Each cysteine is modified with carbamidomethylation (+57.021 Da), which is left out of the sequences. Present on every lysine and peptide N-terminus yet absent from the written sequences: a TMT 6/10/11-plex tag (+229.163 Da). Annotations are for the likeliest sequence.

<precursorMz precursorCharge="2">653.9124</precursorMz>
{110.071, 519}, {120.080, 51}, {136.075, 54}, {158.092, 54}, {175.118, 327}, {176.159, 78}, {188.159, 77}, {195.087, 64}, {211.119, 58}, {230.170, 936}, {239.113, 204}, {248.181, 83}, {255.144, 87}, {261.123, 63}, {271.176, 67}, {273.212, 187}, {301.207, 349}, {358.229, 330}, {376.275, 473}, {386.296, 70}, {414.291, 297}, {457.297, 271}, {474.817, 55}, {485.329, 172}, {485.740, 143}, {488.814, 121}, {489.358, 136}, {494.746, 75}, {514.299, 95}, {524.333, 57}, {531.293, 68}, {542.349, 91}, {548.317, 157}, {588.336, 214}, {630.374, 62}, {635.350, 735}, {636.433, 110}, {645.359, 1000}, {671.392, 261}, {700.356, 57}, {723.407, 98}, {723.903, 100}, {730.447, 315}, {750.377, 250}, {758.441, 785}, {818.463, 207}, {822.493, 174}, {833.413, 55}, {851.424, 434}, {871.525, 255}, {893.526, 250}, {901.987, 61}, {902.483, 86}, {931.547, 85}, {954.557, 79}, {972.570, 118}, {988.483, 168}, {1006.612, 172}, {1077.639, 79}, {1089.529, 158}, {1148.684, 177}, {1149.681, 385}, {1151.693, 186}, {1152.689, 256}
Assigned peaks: 376.275 (y1 +K), 489.358 (y2 +I), 636.433 (y3 +F), 822.493 (y5 +GE), 893.526 (y6 +A), 1006.612 (y7 +L), 301.207 (b1 +A), 414.291 (b2 +L), 485.329 (b3 +A), 542.349 (b4 +G), 671.392 (b5 +E), 818.463 (b6 +F), 931.547 (b7 +I), 273.212 (a1), 386.296 (a2), 120.080 (immonium F), 230.170 (intact tag)
Peptide: ALAGEFIK (secure)
Modifications: only the fixed ones
Elemental formula: C56[13C]8H105N11[15N]2O15
Calculated monoisotopic mass: 1305.8062 Da
Precursor error: +3.1 ppm
Bond coverage: 7 of 7
Protein match: Endoplasmic reticulum resident protein 29 (Erp29, P57759)
Species: Mus musculus
Neutral mass: 1305.810 Da
Specificity: one end was not made by the enzyme
Order taken from the database: none

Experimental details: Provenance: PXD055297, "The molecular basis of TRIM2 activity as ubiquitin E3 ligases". Organisms in this study: Homo sapiens and Mus musculus. The sample: method: TMT isobaric labelling, high pH reversed-phase fractionation, nanoLC-MS/MS DDA; fraction: fraction 3. The protease used was trypsin. Spectra were acquired by HCD fragmentation.